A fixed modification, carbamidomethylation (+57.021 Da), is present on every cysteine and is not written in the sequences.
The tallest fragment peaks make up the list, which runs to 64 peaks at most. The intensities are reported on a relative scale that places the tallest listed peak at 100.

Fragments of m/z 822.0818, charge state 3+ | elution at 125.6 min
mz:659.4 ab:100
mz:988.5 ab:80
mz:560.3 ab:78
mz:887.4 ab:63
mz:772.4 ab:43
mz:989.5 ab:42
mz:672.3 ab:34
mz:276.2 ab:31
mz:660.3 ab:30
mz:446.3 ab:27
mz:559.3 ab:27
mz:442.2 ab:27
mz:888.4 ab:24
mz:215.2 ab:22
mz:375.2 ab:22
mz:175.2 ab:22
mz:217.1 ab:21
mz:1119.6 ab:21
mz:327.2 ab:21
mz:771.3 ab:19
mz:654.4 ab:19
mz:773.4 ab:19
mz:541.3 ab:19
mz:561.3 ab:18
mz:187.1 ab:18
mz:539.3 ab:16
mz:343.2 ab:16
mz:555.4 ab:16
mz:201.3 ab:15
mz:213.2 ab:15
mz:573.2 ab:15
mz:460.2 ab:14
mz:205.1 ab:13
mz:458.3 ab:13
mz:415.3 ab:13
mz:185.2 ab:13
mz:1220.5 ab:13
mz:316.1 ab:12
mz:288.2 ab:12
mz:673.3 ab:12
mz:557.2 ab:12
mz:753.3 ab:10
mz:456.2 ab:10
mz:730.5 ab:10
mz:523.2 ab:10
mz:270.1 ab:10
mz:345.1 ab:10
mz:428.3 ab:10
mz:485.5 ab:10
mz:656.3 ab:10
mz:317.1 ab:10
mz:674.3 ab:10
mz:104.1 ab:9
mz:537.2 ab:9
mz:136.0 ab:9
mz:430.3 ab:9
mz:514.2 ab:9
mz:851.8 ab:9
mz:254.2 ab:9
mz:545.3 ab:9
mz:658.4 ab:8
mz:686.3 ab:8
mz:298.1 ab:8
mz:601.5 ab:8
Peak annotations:
175.2: y(1) +R
276.2: y(2) +T
375.2: y(3) +V
446.3: y(4) +A
560.3: y(5) +N
659.4: y(6) +V
772.4: y(7) +I
887.4: y(8) +D
988.5: y(9) +T
1119.6: y(10) +M
1220.5: y(11) +T
215.2: b(2) +VD
316.1: b(3) +T
460.2: b(5) +GS
559.3: b(6) +V
672.3: b(7) +L
771.3: b(8) +V
428.3: y(4)-H2O
298.1: b(3)-H2O
442.2: b(5)-H2O
541.3: b(6)-H2O
654.4: b(7)-H2O
753.3: b(8)-H2O
288.2: a(3)
187.1: a(2) or b(4)²⁺
104.1: imm M
561.3: y(5) isotope
660.3: y(6) isotope
773.4: y(7) isotope
888.4: y(8) isotope
989.5: y(9) isotope
Suggested sequence: VDTGSVLVESAGETMTDIVNAVTR
Est. probability: 99%
PTMs: none; Matched intensity: 70%; Backbone bonds with an ion: 17 of 23; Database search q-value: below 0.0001; Precursor neutral mass: 2463.224 Da; Residues whose order the peaks leave open: V1-D2, G4-S5, E9-E13

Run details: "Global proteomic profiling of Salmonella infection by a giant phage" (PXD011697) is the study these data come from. Organism(s): Salmonella phage SPN3US. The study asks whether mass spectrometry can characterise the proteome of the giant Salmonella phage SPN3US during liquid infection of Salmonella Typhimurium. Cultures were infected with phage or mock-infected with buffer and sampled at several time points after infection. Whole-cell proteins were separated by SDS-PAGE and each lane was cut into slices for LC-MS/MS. Protease: trypsin. These spectra were measured on Orbitrap Fusion Lumos. Fragments were measured at unit resolution, so match them within 0.5 m/z.